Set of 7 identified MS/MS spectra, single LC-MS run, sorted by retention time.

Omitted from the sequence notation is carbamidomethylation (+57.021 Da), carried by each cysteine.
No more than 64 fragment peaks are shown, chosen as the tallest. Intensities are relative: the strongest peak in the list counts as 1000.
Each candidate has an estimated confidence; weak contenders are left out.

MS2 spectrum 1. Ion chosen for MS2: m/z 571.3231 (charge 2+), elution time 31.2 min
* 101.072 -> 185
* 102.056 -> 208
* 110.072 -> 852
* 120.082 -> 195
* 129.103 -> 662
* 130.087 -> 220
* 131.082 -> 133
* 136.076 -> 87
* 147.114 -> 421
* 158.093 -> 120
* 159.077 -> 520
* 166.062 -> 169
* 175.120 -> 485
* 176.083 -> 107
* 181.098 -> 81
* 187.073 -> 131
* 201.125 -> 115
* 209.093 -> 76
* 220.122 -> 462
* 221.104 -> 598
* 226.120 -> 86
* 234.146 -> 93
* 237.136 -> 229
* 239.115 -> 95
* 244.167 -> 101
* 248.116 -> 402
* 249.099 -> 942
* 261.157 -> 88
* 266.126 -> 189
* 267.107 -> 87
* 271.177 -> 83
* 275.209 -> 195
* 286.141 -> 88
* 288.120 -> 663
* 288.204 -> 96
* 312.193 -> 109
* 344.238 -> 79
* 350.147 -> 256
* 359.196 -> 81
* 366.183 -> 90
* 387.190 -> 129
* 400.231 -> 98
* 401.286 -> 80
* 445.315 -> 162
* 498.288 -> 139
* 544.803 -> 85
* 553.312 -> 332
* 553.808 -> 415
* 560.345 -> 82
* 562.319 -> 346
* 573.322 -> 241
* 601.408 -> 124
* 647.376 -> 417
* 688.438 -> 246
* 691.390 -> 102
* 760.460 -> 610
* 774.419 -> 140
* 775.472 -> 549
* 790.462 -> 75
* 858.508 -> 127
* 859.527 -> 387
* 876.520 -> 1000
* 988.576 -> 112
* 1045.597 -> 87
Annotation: [(175.120, "y1 +R"), (288.204, "y2 +L"), (401.286, "y3 +I"), (601.408, "y5 +SI"), (688.438, "y6 +S"), (775.472, "y7 +S"), (876.520, "y8 +T"), (266.126, "b2 +QH"), (158.093, "y1-NH3"), (271.177, "y2-NH3"), (858.508, "y8-H2O"), (498.288, "y9-H2O++"), (248.116, "b2-H2O"), (249.099, "b2-NH3"), (350.147, "b3-NH3"), (101.072, "a1"), (562.319, "parent-H2O++"), (110.072, "immonium H")]
Plausible peptides:
#1 QHTSSSIILR - 99%
Calculated monoisotopic mass: 1140.6251 Da
Species: Candida albicans
Neutral mass: 1140.632 Da

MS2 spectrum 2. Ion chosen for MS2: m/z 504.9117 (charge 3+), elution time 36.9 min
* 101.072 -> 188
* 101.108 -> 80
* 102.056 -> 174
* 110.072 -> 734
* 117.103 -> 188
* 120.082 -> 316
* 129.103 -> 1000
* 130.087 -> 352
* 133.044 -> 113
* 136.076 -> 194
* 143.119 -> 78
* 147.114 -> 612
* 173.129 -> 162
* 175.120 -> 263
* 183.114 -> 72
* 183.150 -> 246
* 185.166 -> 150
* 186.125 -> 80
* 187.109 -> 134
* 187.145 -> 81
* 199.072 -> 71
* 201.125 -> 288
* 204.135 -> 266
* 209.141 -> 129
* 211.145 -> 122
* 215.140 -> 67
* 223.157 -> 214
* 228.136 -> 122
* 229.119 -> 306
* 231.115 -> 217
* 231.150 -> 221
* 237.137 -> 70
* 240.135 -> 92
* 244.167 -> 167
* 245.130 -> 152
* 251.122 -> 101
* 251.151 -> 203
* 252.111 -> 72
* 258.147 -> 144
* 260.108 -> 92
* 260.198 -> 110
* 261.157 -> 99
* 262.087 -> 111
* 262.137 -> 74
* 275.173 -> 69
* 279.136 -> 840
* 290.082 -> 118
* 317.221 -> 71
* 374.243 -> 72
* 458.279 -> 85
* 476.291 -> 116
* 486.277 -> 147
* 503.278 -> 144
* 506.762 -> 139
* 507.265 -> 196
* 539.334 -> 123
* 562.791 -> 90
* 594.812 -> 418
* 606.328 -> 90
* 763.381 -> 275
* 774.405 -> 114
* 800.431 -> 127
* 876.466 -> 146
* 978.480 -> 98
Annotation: [(147.114, "y1 +K"), (204.135, "y2 +G"), (317.221, "y3 +L"), (562.791, "y11++"), (260.108, "b2 +VC"), (129.103, "y1-H2O"), (130.087, "y1-NH3"), (186.125, "y2-H2O"), (187.109, "y2-NH3"), (101.108, "immonium K"), (102.056, "immonium E"), (110.072, "immonium H"), (133.044, "immonium C(cam)")]
Plausible peptides:
#1 VCEAGEGHLNELGK - 90%
Calculated monoisotopic mass: 1511.7038 Da
Species: Candida albicans
Neutral mass: 1511.713 Da

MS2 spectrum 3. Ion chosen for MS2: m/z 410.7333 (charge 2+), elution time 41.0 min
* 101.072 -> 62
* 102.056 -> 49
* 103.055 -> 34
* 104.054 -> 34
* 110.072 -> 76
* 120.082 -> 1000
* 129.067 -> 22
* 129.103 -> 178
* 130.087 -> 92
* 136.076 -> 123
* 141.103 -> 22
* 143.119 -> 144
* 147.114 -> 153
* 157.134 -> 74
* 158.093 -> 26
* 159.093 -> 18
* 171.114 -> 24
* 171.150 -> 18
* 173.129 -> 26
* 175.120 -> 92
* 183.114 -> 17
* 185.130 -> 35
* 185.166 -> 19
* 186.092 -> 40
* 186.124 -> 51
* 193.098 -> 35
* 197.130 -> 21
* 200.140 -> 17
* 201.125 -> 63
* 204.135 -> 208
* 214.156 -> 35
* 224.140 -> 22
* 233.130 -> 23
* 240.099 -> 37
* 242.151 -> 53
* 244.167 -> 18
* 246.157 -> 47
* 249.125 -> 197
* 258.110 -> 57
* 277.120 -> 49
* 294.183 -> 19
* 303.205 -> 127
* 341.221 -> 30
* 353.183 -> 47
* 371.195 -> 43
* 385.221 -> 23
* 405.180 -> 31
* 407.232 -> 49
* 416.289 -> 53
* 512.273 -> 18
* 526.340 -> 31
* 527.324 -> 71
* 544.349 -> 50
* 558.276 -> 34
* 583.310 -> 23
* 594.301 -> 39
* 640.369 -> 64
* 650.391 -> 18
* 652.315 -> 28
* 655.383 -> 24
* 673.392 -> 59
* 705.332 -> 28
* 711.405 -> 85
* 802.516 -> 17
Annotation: [(147.114, "y1 +K"), (204.135, "y2 +G"), (303.205, "y3 +V"), (416.289, "y4 +L"), (544.349, "y5 +Q"), (673.392, "y6 +E"), (277.120, "b2 +FE"), (405.180, "b3 +Q"), (129.103, "y1-H2O"), (130.087, "y1-NH3"), (186.124, "y2-H2O"), (527.324, "y5-NH3"), (655.383, "y6-H2O"), (249.125, "a2"), (214.156, "int(QL-CO)"), (240.099, "int(EQ-H2O)"), (242.151, "int(QL)"), (258.110, "int(EQ)"), (341.221, "int(QLV)"), (353.183, "int(EQL-H2O)"), (371.195, "int(EQL)"), (101.072, "immonium Q"), (102.056, "immonium E"), (120.082, "immonium F")]
Plausible peptides:
#1 FEQLVGK - 99%
Calculated monoisotopic mass: 819.4491 Da
Species: Candida albicans
Neutral mass: 819.452 Da

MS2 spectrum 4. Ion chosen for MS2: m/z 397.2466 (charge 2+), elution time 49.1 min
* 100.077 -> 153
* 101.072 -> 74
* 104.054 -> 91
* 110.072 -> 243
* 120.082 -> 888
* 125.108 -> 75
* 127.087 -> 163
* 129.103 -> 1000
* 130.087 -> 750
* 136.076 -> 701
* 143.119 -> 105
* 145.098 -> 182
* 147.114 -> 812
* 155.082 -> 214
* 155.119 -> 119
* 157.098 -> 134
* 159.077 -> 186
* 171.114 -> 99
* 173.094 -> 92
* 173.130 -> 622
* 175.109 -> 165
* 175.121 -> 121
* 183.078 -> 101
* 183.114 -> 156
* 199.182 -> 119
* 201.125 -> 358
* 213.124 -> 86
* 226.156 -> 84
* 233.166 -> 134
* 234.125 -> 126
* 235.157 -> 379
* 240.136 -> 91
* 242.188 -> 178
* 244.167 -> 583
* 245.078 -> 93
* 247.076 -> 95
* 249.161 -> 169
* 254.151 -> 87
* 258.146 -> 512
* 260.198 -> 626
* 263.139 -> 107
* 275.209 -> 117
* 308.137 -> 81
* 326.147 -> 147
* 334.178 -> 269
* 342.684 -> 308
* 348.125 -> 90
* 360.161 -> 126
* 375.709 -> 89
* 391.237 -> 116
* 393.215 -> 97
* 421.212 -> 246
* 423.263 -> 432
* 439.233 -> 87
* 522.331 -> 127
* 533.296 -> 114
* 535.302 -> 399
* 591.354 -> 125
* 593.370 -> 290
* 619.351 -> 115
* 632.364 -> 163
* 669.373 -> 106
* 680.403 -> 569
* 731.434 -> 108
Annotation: [(147.114, "y1 +K"), (260.198, "y2 +L"), (423.263, "y3 +Y"), (522.331, "y4 +V"), (593.370, "y5 +A"), (680.403, "y6 +S"), (201.125, "b2 +LS"), (129.103, "y1-H2O"), (130.087, "y1-NH3"), (242.188, "y2-H2O"), (183.114, "b2-H2O"), (254.151, "b3-H2O"), (173.130, "a2"), (244.167, "a3"), (240.136, "int(SAV-H2O)"), (258.146, "int(SAV)"), (334.178, "int(AVY)"), (421.212, "int(SAVY)"), (136.076, "immonium Y")]
Plausible peptides:
#1 LSAVYLK - 99%
Calculated monoisotopic mass: 792.4745 Da
Species: Candida albicans
Neutral mass: 792.479 Da

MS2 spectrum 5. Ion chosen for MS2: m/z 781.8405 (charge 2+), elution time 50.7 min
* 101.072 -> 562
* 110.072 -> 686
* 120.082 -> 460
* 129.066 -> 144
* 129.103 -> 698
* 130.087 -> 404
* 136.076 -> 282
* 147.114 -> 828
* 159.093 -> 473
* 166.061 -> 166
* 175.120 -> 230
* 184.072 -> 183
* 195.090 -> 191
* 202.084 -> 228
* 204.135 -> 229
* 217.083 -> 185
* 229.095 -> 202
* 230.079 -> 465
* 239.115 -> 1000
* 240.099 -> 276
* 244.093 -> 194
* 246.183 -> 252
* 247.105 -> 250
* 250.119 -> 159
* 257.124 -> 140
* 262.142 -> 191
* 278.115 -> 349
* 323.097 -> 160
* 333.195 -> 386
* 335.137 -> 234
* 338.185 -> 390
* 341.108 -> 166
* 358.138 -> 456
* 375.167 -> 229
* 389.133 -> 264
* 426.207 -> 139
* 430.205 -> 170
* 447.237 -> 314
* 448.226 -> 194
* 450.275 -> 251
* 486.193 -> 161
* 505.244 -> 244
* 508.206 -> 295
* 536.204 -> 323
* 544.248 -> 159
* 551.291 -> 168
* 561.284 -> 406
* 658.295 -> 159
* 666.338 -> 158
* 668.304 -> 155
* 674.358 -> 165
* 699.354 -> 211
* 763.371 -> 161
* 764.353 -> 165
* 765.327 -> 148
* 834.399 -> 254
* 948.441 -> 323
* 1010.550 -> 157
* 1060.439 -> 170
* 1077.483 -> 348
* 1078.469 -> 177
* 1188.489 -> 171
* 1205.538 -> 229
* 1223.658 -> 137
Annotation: [(147.114, "y1 +K"), (333.195, "y2 +W"), (447.237, "y3 +N"), (561.284, "y4 +N"), (834.399, "y6 +CL"), (948.441, "y7 +N"), (1077.483, "y8 +E"), (1205.538, "y9 +Q"), (230.079, "b2 +ND"), (358.138, "b3 +Q"), (486.193, "b4 +Q"), (129.103, "y1-H2O"), (130.087, "y1-NH3"), (658.295, "y10-H2O++"), (341.108, "b3-NH3"), (202.084, "a2"), (101.072, "immonium Q"), (159.093, "immonium W")]
Plausible peptides:
#1 NDQQENCLNNWK - 99%
Calculated monoisotopic mass: 1561.6580 Da
Species: Candida albicans
Neutral mass: 1561.666 Da

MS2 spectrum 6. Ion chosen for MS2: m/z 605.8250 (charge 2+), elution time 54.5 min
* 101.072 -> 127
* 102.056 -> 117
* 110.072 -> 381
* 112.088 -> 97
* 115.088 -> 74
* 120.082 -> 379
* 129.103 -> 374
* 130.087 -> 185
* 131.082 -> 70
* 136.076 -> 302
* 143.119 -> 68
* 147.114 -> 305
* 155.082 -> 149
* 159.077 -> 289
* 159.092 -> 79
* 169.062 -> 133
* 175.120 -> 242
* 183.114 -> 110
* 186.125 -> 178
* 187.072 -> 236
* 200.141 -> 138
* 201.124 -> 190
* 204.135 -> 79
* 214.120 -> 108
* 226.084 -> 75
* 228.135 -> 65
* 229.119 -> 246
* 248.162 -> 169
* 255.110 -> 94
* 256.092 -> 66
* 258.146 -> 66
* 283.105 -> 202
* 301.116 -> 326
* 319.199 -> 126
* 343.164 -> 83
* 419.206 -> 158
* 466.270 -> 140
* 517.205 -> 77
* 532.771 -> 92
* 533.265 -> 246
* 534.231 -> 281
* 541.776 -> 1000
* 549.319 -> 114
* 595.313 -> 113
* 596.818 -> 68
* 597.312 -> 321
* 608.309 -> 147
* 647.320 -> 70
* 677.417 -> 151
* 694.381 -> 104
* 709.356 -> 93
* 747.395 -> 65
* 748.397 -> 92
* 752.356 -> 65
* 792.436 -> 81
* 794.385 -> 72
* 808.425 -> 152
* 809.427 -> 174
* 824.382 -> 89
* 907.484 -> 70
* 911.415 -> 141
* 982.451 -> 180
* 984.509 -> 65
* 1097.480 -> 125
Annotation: [(147.114, "y1 +K"), (677.417, "y5"), (792.436, "y6 +D"), (907.484, "y7 +D"), (419.206, "b3 +RFD"), (534.231, "b4 +D"), (647.320, "b5 +L"), (794.385, "b6 +F"), (532.771, "b8++ +NR"), (129.103, "y1-H2O"), (130.087, "y1-NH3"), (517.205, "b4-NH3"), (596.818, "parent-H2O++"), (597.312, "parent-NH3++"), (112.088, "immonium R-NH3"), (120.082, "immonium F")]
Plausible peptides:
#1 RFDDLFNRK - 99%
Calculated monoisotopic mass: 1209.6255 Da
Neutral mass: 1209.635 Da
Likely co-fragmented peptide: LDASDEEIYR/2 at m/z 605.79, with y1 175.120, b2 229.119, y5 709.356, y6 824.382, y7 911.415, y8 982.451, y9 1097.480

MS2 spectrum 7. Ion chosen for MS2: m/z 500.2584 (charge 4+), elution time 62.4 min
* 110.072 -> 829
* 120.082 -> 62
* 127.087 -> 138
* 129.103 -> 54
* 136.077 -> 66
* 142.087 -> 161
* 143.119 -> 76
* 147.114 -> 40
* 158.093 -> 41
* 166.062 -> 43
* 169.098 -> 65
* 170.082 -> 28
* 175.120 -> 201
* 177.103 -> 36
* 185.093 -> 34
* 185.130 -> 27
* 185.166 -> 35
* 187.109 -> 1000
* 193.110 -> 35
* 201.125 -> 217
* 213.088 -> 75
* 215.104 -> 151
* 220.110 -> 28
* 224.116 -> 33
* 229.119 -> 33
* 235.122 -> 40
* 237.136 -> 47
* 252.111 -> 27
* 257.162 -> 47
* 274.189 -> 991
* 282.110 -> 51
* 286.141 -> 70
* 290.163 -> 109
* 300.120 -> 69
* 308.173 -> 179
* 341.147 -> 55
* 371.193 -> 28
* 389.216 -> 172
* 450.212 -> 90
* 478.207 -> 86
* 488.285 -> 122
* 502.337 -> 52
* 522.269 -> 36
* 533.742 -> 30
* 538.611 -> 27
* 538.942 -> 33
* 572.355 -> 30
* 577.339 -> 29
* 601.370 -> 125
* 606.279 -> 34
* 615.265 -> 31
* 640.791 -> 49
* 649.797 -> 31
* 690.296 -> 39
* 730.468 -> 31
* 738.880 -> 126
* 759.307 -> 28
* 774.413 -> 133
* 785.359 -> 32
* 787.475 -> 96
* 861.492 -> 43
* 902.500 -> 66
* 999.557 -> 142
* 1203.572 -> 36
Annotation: [(175.120, "y1 +R"), (274.189, "y2 +V"), (389.216, "y3 +D"), (488.285, "y4 +V"), (601.370, "y5 +L"), (787.475, "y7 +SV"), (902.500, "y8 +D"), (999.557, "y9 +P"), (738.880, "y13++"), (538.611, "y14+++ +H"), (215.104, "b2 +DV"), (286.141, "b3 +A"), (522.269, "b5 +VH"), (606.279, "b11++"), (649.797, "b12++ +S"), (158.093, "y1-NH3"), (257.162, "y2-NH3"), (640.791, "b12-H2O++"), (187.109, "a2"), (185.093, "int(PD-CO)"), (213.088, "int(PD)"), (224.116, "int(NH-CO)"), (235.122, "int(HP)"), (237.136, "int(VH)"), (252.111, "int(NH)"), (282.110, "int(PDS-H2O)"), (300.120, "int(PDS)"), (308.173, "int(AVH)"), (341.147, "int(PEN)"), (478.207, "int(HPEN)"), (110.072, "immonium H"), (538.942, "y14+++ isotope")]
Plausible peptides:
#1 DVAVHPENHPDSVLVDVR - 99%
Calculated monoisotopic mass: 1996.9967 Da
Species: Candida albicans
Neutral mass: 1997.004 Da

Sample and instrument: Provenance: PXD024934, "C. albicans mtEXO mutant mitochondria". Sample species: Candida albicans. Isolated mitochondria; filter-aided sample preparation with trypsin digestion on 30 kDa spin filters; LC-MS/MS on an LTQ Orbitrap Elite. Protein cleavage by trypsin. Instrument and fragmentation method: LTQ Orbitrap Elite, HCD.